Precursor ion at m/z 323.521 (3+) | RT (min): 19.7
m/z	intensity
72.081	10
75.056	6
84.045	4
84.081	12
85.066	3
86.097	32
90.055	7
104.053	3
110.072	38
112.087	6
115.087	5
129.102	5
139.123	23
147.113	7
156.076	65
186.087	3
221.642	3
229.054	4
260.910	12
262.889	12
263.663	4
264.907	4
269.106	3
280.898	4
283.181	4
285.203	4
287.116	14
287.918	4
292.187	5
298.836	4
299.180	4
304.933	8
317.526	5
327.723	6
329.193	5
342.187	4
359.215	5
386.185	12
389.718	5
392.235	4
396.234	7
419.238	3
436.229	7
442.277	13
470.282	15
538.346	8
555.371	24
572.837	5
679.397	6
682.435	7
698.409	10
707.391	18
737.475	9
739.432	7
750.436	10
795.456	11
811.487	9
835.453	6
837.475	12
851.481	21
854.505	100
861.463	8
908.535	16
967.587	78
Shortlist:
1) GQRKIVMH: confident
Calculated monoisotopic mass: 967.5386 Da; Share of listed intensity explained: 31%; Bond coverage: 6 of 7; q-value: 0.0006; Protein: Pumilio homolog 1 (PUM1, Q14671); Position in protein: 1135-1142; Species: Homo sapiens; Precursor neutral mass: 967.541 Da
Peak annotations:
72.081	10	imm(V)
75.056	6	?
84.045	4	imm(Q-NH3)
84.081	12	imm(K-NH3)
85.066	3	?
86.097	32	imm(L/I)
90.055	7	?
104.053	3	imm(M)
110.072	38	imm(H)
112.087	6	imm(R-NH3)
115.087	5	?
129.102	5	?
139.123	23	?
147.113	7	?
156.076	65	y1
186.087	3	b2
221.642	3	?
229.054	4	?
260.910	12	?
262.889	12	?
263.663	4	?
264.907	4	?
269.106	3	y2-H2O
280.898	4	?
283.181	4	b5-H2O++
285.203	4	?
287.116	14	y2
287.918	4	?
292.187	5	b5++
298.836	4	?
299.180	4	?
304.933	8	?
317.526	5	?
327.723	6	?
329.193	5	?
342.187	4	b3
359.215	5	?
386.185	12	y3
389.718	5	?
392.235	4	y6++
396.234	7	?
419.238	3	?
436.229	7	?
442.277	13	?
470.282	15	b4
538.346	8	?
555.371	24	?
572.837	5	?
679.397	6	?
682.435	7	b6
698.409	10	?
707.391	18	?
737.475	9	?
739.432	7	?
750.436	10	?
795.456	11	?
811.487	9	?
835.453	6	?
837.475	12	?
851.481	21	?
854.505	100	?
861.463	8	?
908.535	16	?
967.587	78	?

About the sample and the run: Biological source: Homo sapiens. Conditions of this sample: extract: MHC class I immunoprecipitated peptides. The peptides were measured without protease digestion. Acquisition was done on orbitrap.